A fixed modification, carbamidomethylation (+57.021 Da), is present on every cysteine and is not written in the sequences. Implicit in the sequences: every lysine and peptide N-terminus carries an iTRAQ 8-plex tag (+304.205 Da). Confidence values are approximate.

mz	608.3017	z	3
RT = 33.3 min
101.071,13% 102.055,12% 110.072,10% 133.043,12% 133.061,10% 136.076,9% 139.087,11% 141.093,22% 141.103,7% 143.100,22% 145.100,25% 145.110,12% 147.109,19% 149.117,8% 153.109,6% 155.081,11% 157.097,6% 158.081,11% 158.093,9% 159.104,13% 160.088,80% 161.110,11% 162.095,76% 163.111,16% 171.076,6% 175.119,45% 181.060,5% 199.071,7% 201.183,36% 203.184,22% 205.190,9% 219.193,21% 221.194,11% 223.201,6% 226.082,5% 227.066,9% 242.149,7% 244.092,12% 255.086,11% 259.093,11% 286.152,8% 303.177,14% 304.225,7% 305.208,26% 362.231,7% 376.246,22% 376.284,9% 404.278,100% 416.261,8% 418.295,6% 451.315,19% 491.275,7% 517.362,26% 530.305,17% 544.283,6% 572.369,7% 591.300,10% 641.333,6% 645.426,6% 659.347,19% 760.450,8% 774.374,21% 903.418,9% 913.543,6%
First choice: VIQDCEDENIQR
Posterior probability: 0.99
Modified residues: only the fixed ones
Molecular formula: C67[13C]7H123N22[15N]O28S
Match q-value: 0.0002
From protein: Integrin alpha-1 (ITGA1, P56199)
Position in protein: 293-304
Taxon: Homo sapiens
Observed mass: 1821.883 Da
Fragment ions:
| m/z | ion |
|---|---|
| 175.119 | y1 |
| 303.177 | y2 |
| 416.261 | y3 |
| 530.305 | y4 |
| 659.347 | y5 |
| 774.374 | y6 |
| 903.418 | y7 |
| 404.278 | b1 |
| 517.362 | b2 |
| 645.426 | b3 |
| 760.450 | b4 |
| 158.093 | y1-NH3 |
| 286.152 | y2-NH3 |
| 641.333 | y5-H2O |
| 376.284 | a1 |
| 101.071 | imm Q |
| 102.055 | imm E |
| 133.043 | imm C(cam) |

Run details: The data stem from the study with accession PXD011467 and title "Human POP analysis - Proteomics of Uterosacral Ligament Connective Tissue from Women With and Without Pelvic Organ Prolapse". Sample: Homo sapiens. Digest: trypsin. Measured on Q Exactive.